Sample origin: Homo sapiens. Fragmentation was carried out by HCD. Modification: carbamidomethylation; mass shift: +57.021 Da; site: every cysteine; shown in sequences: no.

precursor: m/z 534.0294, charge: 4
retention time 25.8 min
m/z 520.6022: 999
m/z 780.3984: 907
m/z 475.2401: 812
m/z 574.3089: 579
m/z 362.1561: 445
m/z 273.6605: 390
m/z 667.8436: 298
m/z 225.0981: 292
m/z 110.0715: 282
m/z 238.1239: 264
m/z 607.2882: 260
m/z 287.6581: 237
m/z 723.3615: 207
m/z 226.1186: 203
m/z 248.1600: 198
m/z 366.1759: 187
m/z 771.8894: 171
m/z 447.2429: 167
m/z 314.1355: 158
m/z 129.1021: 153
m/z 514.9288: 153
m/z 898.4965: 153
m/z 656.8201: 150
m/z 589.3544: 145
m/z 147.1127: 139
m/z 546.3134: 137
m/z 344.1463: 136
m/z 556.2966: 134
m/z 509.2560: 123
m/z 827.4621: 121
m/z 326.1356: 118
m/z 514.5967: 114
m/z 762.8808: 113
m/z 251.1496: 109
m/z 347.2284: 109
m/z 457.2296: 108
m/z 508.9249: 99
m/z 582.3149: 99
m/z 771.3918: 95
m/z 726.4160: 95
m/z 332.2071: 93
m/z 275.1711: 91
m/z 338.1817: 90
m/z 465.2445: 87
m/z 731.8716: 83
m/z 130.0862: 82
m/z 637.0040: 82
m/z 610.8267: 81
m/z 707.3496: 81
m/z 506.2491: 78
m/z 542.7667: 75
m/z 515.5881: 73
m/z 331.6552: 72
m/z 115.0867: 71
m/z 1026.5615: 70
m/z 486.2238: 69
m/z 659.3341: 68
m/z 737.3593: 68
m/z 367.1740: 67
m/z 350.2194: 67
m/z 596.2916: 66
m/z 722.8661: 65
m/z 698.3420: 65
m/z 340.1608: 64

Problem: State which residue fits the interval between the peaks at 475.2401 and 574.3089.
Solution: Delta = 99.0688; match: valine (V) (residue mass 99.0684).

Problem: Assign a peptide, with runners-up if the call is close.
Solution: HSHLVPQNGHQATHLEVTK
Probability correct: 99%

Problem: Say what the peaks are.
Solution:
y14 3+	520.6022
y14 2+	780.3984
b4	475.2401
b5	574.3089
b3	362.1561
y12 2+	667.8436
b2	225.0981
imm. H	110.0715
b4 2+	238.1239
b5 2+	287.6581
y13-NH3 2+	723.3615
internal PQ	226.1186
y2	248.1600
y14-NH3 2+	771.8894
a4	447.2429
y1-H2O	129.1021
y8	898.4965
y5	589.3544
y1	147.1127
a5	546.3134
b3-H2O	344.1463
b5-H2O	556.2966
y7	827.4621
internal HL	251.1496
y3	347.2284
y10 2+	582.3149
y14-H2O 2+	771.3918
y6	726.4160
internal SHL	338.1817
y13 2+	731.8716
y1-NH3	130.0862
y17 3+	637.0040
y11 2+	610.8267
b14 3+	515.5881
y9	1026.5615
y12-NH3 2+	659.3341
internal HLV	350.2194
b16 3+	596.2916
y13-H2O 2+	722.8661
internal PQN	340.1608

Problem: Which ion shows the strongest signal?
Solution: The ion at m/z 520.6022 is y14 3+, corresponding to the last 14 residues (PQNGHQATHLEVTK), charge 3+.

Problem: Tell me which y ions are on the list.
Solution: y1, y2, y3, y5, y6, y7, y8, y9, y10, y11, y12, y13, y14 and y17.